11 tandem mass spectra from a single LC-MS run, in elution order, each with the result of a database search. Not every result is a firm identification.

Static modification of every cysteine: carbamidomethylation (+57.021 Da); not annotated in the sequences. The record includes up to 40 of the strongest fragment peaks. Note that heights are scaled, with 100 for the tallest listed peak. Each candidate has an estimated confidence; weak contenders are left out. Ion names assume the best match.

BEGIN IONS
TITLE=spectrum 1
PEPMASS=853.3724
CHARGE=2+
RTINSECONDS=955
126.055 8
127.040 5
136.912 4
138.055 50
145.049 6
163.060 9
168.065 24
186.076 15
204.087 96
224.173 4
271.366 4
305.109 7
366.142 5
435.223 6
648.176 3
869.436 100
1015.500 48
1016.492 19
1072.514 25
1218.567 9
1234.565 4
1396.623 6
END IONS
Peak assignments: nothing assigned
First choice: no confident match

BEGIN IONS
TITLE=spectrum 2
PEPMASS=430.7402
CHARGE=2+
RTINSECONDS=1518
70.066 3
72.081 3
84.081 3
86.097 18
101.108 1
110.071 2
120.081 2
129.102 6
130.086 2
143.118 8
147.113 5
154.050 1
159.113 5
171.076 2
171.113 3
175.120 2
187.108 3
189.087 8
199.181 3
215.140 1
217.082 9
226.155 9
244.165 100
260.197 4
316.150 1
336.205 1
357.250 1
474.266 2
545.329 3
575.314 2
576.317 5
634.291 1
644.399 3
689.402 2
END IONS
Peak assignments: [(147.113, "y1+ +K"), (260.197, "y2+ +L"), (545.329, "y5+ +LGD"), (644.399, "y6+ +V"), (217.082, "b2+ +SE"), (316.150, "b3+ +V"), (129.102, "y1-H2O+"), (130.086, "y1-NH3+"), (189.087, "a2+"), (72.081, "imm. V"), (84.081, "imm. K-NH3"), (86.097, "imm. L/I"), (101.108, "imm. K")]
First choice: SEVLGDLK
Assignment confidence: about even

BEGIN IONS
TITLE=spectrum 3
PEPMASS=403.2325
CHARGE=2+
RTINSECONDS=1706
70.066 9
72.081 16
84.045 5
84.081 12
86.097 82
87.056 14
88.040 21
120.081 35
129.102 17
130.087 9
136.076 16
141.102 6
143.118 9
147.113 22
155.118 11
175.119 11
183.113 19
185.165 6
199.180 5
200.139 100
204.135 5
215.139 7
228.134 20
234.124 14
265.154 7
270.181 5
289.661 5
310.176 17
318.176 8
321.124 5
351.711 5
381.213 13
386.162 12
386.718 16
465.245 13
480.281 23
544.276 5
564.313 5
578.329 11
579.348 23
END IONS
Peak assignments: [(147.113, "y1+ +K"), (204.135, "y2+ +G"), (318.176, "y3+ +N"), (465.245, "y4+ +F"), (578.329, "y5+ +L"), (228.134, "b2+ +NL"), (129.102, "y1-H2O+"), (130.087, "y1-NH3+"), (87.056, "a1+"), (200.139, "a2+"), (84.081, "imm. K-NH3"), (86.097, "imm. L/I"), (120.081, "imm. F")]
First choice: NLLFNGK
Assignment confidence: more likely than not
Not ruled out: GAVLFNGK [less likely]

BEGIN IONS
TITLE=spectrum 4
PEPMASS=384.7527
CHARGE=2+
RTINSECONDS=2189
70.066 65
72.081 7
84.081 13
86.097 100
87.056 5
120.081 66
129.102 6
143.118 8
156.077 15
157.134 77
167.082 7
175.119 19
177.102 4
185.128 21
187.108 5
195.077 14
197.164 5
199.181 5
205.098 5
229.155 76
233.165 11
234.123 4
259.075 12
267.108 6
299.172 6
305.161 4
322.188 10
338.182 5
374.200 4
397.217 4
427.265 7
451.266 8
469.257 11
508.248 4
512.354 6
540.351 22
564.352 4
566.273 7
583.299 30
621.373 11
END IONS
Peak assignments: nothing assigned
First choice: unknown

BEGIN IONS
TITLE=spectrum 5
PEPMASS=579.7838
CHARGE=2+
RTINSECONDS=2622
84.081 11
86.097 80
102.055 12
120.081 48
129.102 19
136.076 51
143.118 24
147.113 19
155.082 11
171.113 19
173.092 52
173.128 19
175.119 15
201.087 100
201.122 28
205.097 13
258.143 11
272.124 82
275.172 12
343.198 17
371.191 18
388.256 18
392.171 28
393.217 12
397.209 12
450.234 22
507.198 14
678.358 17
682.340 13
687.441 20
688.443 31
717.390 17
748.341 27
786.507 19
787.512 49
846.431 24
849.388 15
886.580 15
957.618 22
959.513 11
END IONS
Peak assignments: [(175.119, "y1+ +R"), (392.171, "y3+ +GC"), (507.198, "y4+ +D"), (748.341, "y7+ +GIA"), (849.388, "y8+ +T"), (393.217, "b4-H2O+"), (450.234, "b5-H2O+"), (258.143, "internal-VTG"), (343.198, "internal-TGIA"), (86.097, "imm. L/I")]
First choice: (-17.03)-QVVTGIADGCR
Assignment confidence: more likely than not
Further peaks fit a co-eluting peptide: AEAVVSVILQK [z=2] - y1+ 147.113, b2+ 201.087, b3+ 272.124, y2+ 275.172, b4+ 371.191, y3+ 388.256, y6+ 687.441, y7+ 786.507

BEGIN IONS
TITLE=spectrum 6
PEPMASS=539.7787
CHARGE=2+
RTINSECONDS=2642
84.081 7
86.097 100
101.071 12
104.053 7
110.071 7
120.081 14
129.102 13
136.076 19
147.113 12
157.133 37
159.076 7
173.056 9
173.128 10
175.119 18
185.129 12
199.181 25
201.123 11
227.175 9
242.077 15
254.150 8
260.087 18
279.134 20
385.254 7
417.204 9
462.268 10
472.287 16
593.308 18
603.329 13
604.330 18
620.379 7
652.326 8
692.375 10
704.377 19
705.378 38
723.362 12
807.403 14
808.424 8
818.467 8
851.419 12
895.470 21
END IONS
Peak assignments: [(175.119, "y1+ +R"), (462.268, "y4+ +SSL"), (593.308, "y5+ +M"), (692.375, "y6+ +V"), (807.403, "y7+ +D"), (159.076, "b2+ +GT"), (254.150, "b3-H2O+"), (86.097, "imm. L/I"), (104.053, "imm. M")]
First choice: GTLDVMSSLR
Assignment confidence: highly likely

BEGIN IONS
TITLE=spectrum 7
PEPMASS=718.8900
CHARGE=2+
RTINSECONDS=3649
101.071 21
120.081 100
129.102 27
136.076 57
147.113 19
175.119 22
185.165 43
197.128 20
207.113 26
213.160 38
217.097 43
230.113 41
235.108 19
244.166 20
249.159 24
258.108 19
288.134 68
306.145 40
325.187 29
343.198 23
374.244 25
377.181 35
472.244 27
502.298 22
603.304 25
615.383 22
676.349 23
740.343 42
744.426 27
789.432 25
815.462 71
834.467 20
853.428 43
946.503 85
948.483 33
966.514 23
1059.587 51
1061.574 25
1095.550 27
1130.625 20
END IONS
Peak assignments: [(147.113, "y1+ +K"), (374.244, "y4+ +GGL"), (502.298, "y5+ +Q"), (615.383, "y6+ +I"), (744.426, "y7+ +E"), (815.462, "y8+ +A"), (946.503, "y9+ +M"), (1059.587, "y10+ +L"), (1130.625, "y11+ +A"), (235.108, "b2+ +FS"), (306.145, "b3+ +A"), (377.181, "b4+ +A"), (129.102, "y1-H2O+"), (217.097, "b2-H2O+"), (288.134, "b3-H2O+"), (207.113, "a2+"), (230.113, "internal-SAA"), (101.071, "imm. Q"), (120.081, "imm. F")]
First choice: FSAALMAEIQGGLK as its M+1 isotope
Assignment confidence: highly likely
Further peaks fit a co-eluting peptide: LTQELLM(+15.99)SLSMR [z=2] - y1+ 175.119, b3+ 343.198, b4+ 472.244, y6+ 740.343, y7+ 853.428, y8+ 966.514, y9+ 1095.550

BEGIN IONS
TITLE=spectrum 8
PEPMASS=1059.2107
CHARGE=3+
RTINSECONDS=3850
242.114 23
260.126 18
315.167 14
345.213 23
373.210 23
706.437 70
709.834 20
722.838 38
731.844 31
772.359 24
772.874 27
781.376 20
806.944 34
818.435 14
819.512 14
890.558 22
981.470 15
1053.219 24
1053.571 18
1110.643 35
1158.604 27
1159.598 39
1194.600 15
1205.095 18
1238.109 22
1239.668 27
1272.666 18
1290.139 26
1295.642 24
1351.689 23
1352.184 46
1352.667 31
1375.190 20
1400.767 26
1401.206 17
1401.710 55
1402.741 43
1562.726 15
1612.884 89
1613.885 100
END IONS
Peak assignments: nothing assigned
First choice: unassigned

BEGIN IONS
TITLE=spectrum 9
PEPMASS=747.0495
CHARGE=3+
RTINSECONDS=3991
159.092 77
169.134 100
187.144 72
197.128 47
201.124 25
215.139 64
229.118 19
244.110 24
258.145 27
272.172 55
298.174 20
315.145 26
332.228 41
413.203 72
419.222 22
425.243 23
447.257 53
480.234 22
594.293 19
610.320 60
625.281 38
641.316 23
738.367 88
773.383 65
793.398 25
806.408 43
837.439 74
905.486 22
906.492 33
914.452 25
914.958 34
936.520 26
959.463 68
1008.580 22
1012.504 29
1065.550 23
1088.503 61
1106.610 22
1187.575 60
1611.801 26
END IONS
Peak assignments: nothing assigned
First choice: no reliable match

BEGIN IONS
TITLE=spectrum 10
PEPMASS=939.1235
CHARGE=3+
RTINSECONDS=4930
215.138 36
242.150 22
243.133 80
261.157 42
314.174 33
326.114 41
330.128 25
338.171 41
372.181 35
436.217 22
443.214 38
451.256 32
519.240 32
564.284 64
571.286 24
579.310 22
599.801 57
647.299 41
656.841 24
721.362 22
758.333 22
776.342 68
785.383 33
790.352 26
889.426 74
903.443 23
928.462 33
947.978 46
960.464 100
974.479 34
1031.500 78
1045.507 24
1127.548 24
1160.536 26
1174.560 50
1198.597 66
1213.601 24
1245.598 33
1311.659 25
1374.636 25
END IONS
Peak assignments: nothing assigned
First choice: unassigned

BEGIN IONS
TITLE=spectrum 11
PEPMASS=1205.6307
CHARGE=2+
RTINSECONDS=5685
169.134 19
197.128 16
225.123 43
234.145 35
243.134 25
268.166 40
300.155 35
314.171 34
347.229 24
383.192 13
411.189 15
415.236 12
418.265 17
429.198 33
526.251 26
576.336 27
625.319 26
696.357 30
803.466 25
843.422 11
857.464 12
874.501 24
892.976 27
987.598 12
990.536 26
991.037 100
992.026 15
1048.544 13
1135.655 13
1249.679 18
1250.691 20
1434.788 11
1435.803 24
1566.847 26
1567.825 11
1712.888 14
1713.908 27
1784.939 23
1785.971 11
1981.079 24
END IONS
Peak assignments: nothing assigned
First choice: none found

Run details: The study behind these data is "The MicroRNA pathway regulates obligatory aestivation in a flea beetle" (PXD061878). The biological source of the sample is Psylliodes chrysocephalus. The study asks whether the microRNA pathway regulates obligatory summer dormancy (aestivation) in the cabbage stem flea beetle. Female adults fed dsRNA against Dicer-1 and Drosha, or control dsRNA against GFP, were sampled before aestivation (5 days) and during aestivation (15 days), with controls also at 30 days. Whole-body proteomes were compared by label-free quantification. The peptides come from proteins digested with trypsin. MS2 spectra: HCD, acquired on Q Exactive.